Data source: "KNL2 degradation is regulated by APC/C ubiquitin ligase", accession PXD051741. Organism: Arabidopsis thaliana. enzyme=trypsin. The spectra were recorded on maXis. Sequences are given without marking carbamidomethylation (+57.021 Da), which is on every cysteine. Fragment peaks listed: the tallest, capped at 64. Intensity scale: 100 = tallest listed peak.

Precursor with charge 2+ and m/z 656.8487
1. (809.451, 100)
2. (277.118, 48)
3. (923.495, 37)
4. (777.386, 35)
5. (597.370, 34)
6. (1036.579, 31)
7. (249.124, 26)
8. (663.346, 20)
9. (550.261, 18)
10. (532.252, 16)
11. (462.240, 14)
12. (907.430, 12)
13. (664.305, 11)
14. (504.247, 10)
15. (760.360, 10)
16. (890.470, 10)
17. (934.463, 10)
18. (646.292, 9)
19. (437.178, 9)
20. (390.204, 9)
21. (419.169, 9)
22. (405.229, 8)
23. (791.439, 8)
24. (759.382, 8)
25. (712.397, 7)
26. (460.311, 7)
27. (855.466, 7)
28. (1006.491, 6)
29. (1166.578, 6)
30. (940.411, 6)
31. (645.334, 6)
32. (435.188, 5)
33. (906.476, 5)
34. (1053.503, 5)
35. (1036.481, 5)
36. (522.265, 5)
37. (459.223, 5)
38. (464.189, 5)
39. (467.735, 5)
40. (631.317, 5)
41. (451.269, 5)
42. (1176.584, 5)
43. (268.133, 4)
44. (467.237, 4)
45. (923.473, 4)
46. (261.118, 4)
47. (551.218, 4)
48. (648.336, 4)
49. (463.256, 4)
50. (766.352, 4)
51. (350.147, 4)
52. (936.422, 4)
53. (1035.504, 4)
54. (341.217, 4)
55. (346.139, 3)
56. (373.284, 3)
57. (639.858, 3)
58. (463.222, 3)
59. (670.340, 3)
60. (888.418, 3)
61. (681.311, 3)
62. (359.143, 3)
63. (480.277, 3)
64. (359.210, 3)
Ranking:
- FEINPDHSIIK, confident, 99%
Modified residues: none
Chemical formula: C60H93N15O18
Intensity explained: 62%
Measured neutral mass: 1311.683 Da
Order taken from the database: F1-E2
Annotated peaks:
1. (809.451, 100) <y7>
2. (277.118, 48) <b2>
3. (923.495, 37) <y8>
4. (777.386, 35) <?>
5. (597.370, 34) <y5>
6. (1036.579, 31) <y9>
7. (249.124, 26) <a2>
8. (663.346, 20) <int. PDHSII>
9. (550.261, 18) <int. PDHSI>
10. (532.252, 16) <?>
11. (462.240, 14) <?>
12. (907.430, 12) <?>
13. (664.305, 11) <?>
14. (504.247, 10) <b4>
15. (760.360, 10) <?>
16. (890.470, 10) <?>
17. (934.463, 10) <?>
18. (646.292, 9) <?>
19. (437.178, 9) <int. PDHS>
20. (390.204, 9) <b3>
21. (419.169, 9) <?>
22. (405.229, 8) <y7^2+>
23. (791.439, 8) <y7-H2O>
24. (759.382, 8) <?>
25. (712.397, 7) <y6>
26. (460.311, 7) <y4>
27. (855.466, 7) <?>
28. (1006.491, 6) <?>
29. (1166.578, 6) <b10>
30. (940.411, 6) <b8>
31. (645.334, 6) <?>
32. (435.188, 5) <?>
33. (906.476, 5) <y8-NH3>
34. (1053.503, 5) <b9>
35. (1036.481, 5) <b9-NH3>
36. (522.265, 5) <?>
37. (459.223, 5) <?>
38. (464.189, 5) <int. NPDH>
39. (467.735, 5) <?>
40. (631.317, 5) <?>
41. (451.269, 5) <int. HSII>
42. (1176.584, 5) <?>
43. (268.133, 4) <?>
44. (467.237, 4) <?>
45. (923.473, 4) <?>
46. (261.118, 4) <?>
47. (551.218, 4) <?>
48. (648.336, 4) <parent-NH3^2+>
49. (463.256, 4) <?>
50. (766.352, 4) <?>
51. (350.147, 4) <int. PDH>
52. (936.422, 4) <?>
53. (1035.504, 4) <b9-H2O>
54. (341.217, 4) <?>
55. (346.139, 3) <?>
56. (373.284, 3) <y3>
57. (639.858, 3) <?>
58. (463.222, 3) <?>
59. (670.340, 3) <?>
60. (888.418, 3) <?>
61. (681.311, 3) <?>
62. (359.143, 3) <?>
63. (480.277, 3) <?>
64. (359.210, 3) <?>